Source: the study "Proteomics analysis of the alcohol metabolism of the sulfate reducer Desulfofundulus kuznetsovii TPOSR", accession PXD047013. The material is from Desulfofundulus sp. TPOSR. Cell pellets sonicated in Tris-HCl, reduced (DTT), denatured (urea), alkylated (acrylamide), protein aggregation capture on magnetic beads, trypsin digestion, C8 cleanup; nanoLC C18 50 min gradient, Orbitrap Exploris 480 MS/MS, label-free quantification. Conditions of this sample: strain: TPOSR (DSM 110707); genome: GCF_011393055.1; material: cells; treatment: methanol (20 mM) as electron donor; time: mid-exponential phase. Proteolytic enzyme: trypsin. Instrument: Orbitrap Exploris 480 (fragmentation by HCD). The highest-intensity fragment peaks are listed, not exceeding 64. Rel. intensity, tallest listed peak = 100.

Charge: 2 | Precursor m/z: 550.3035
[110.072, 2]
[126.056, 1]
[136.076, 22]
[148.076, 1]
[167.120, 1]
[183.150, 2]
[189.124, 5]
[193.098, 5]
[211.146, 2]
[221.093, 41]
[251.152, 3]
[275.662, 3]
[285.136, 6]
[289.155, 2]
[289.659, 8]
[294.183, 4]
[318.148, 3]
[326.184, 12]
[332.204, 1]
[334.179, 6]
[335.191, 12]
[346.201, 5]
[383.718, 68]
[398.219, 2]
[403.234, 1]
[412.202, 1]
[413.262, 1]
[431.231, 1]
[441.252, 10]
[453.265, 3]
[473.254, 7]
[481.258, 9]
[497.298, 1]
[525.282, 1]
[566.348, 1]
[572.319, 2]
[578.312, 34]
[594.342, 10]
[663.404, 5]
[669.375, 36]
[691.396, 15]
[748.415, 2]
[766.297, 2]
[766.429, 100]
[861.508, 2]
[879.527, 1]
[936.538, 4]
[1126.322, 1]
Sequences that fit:
1. YGLPPVFHIG (confidence 0.99)
Modified residues: none
Elemental formula: C55H78N12O12
Calculated mass: 1098.5862 Da
Error: +5.7 ppm
Share of listed intensity explained: 90%
Cleavages seen: 8 of 9
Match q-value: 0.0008
Precursor neutral mass: 1098.592 Da
Peptide ends: one end was not made by the enzyme
Residues whose order the peaks leave open: I9-G10
Peak identities:
[110.072, 2] "imm H"
[126.056, 1] "none"
[136.076, 22] "imm Y"
[148.076, 1] "none"
[167.120, 1] "none"
[183.150, 2] "int(LP-CO)"
[189.124, 5] "y2"
[193.098, 5] "a2"
[211.146, 2] "int(LP)"
[221.093, 41] "b2"
[251.152, 3] "int(HI)"
[275.662, 3] "none"
[285.136, 6] "int(FH)"
[289.155, 2] "none"
[289.659, 8] "none"
[294.183, 4] "int(PPV)"
[318.148, 3] "none"
[326.184, 12] "y3"
[332.204, 1] "none"
[334.179, 6] "b3"
[335.191, 12] "y6++"
[346.201, 5] "none"
[383.718, 68] "y7++"
[398.219, 2] "int(FHI)"
[403.234, 1] "a4"
[412.202, 1] "none"
[413.262, 1] "none"
[431.231, 1] "b4"
[441.252, 10] "int(PPVF)"
[453.265, 3] "none"
[473.254, 7] "y4"
[481.258, 9] "int(PVFH)"
[497.298, 1] "none"
[525.282, 1] "none"
[566.348, 1] "none"
[572.319, 2] "y5"
[578.312, 34] "int(PPVFH)"
[594.342, 10] "int(PVFHI)"
[663.404, 5] "none"
[669.375, 36] "y6"
[691.396, 15] "int(PPVFHI)"
[748.415, 2] "none"
[766.297, 2] "none"
[766.429, 100] "y7"
[861.508, 2] "none"
[879.527, 1] "none"
[936.538, 4] "y9"
[1126.322, 1] "none"